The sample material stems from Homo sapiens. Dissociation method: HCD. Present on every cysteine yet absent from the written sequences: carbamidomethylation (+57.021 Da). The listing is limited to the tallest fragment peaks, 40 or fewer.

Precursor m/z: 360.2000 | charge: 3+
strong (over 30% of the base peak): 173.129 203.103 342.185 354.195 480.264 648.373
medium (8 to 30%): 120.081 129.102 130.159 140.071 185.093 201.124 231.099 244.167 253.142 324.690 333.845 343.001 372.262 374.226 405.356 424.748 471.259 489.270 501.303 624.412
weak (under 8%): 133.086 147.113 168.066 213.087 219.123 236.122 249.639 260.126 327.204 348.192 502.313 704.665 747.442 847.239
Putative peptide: TETVFEKPK (secure)
Modified residues: none
Precursor mass error: +7.0 ppm
Intensity explained: 74%
Source protein: Musculoskeletal embryonic nuclear protein 1 (MUSTN1, Q8IVN3)
Position in protein: 65-73
Protein's organism: Homo sapiens
Neutral mass: 1077.578 Da
Assignments: 120.081 Imm-F | 129.102 y1-H2O+ | 147.113 y1+ | 173.129 int TV-CO | 201.124 int TV | 203.103 a2+ | 213.087 b2-H2O+ | 231.099 b2+ | 244.167 y2+ | 324.690 y5++ | 348.192 int TVF | 354.195 parent-H2O+++ | 372.262 y3+ | 374.226 y6++ | 424.748 y7++ | 480.264 y8-H2O++ | 489.270 y8++ | 501.303 y4+ | 648.373 y5+ | 747.442 y6+